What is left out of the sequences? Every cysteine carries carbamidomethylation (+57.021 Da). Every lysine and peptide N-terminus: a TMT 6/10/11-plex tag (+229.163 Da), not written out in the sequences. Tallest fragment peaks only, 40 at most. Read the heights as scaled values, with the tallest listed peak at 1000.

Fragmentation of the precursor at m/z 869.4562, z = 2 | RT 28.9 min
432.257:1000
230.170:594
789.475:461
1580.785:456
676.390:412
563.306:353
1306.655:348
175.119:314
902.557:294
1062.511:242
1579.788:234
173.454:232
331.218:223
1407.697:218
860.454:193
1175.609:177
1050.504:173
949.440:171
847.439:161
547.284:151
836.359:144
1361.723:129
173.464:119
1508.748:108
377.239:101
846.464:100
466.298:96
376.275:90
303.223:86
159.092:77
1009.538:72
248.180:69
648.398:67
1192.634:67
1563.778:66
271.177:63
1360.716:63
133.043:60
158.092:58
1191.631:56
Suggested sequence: TTMILLCEDGSLR
Probability correct: 0.99
Next best: none found
Modified residues: only the fixed ones | Calculated mass: 1736.9004 Da | Precursor mass error: -1.5 ppm | Intensity explained: 68% | Bonds covered: 8 of 12 | From protein: E3 ubiquitin-protein ligase UBR4 (UBR4, Q5T4S7) | Organism: Homo sapiens | Measured neutral mass: 1736.898 Da | Order not shown by the fragments: T2-M3, C7-E8, G10-L12
Ion assignments: y4 = 432.257; cleaved tag = 230.170; b5 = 789.475; b4 = 676.390; b3 = 563.306; b9 = 1306.655; y1 = 175.119; b6 = 902.557; b1 = 331.218; y12 = 1407.697; parent-H2O++ = 860.454; y10 = 1175.609; y8 = 949.440; y5 = 547.284; y7 = 836.359; a1 = 303.223; a4 = 648.398; b8 M+1 = 1192.634; y2-NH3 = 271.177; C(cam) immonium = 133.043; y1-NH3 = 158.092; b8 = 1191.631

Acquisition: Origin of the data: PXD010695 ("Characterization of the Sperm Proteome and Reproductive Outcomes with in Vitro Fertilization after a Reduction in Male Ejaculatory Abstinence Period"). The sample was taken from Homo sapiens. Sample details: material: sperm from semen; clinical group: normal. Protein cleavage by trypsin. Spectra were acquired by HCD fragmentation; the instrument was Orbitrap Fusion.